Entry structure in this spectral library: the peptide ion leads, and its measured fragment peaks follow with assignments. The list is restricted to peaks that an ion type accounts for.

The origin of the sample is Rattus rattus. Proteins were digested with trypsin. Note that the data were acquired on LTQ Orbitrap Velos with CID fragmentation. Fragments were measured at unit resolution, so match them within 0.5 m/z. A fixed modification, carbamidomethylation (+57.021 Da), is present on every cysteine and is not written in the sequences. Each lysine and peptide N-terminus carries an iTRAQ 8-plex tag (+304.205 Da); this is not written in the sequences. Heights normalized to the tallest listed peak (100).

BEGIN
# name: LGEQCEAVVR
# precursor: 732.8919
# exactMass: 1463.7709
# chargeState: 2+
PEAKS
(257.24,2) (y2-NH3)
(390.42,4) (a1)
(418.38,19) (b1)
(419.38,2) (b1 isotope)
(444.37,11) (y4)
(445.38,2) (y4 isotope)
(447.38,18) (a2)
(475.37,40) (b2)
(573.45,2) (y5)
(576.39,14) (a3)
(604.40,100) (b3)
(605.33,3) (b3 isotope)
(704.49,8) (a4)
(843.51,2) (y7-H2O)
(861.52,10) (y7)
(862.55,4) (y7 isotope)
(990.53,5) (y8)
(991.60,3) (y8 isotope)
(1021.53,7) (b6)
(1022.53,2) (b6 isotope)
(1047.57,42) (y9)
(1048.58,22) (y9 isotope)
(1092.58,5) (b7)
(1093.58,2) (b7 isotope)
(1191.62,4) (b8)
(1192.61,3) (b8 isotope)
(1290.65,4) (b9)
(1291.71,2) (b9 isotope)
END
Est. probability: 0.99

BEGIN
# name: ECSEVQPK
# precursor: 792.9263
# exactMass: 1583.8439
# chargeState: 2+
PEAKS
(388.33,3) (y4++)
(434.34,25) (b1)
(451.38,14) (y1)
(530.39,6) (y2-H2O)
(548.37,79) (y2)
(549.36,14) (y2 isotope)
(594.36,7) (b2)
(658.54,11) (y3-H2O)
(659.45,16) (y3-NH3)
(660.51,3) (y3-NH3 isotope)
(663.41,5) (b3-H2O)
(676.48,3) (y3)
(681.48,7) (b3)
(810.43,29) (b4)
(811.50,7) (b4 isotope)
(881.55,5) (a5)
(904.67,5) (y5)
(909.50,40) (b5)
(910.51,10) (b5 isotope)
(991.60,9) (y6)
(992.73,3) (y6 isotope)
(1009.58,5) (a6)
(1019.56,14) (b6-H2O)
(1037.53,100) (b6)
(1038.54,32) (b6 isotope)
(1151.66,22) (y7)
(1152.60,10) (y7 isotope)
END
Est. probability: 0.99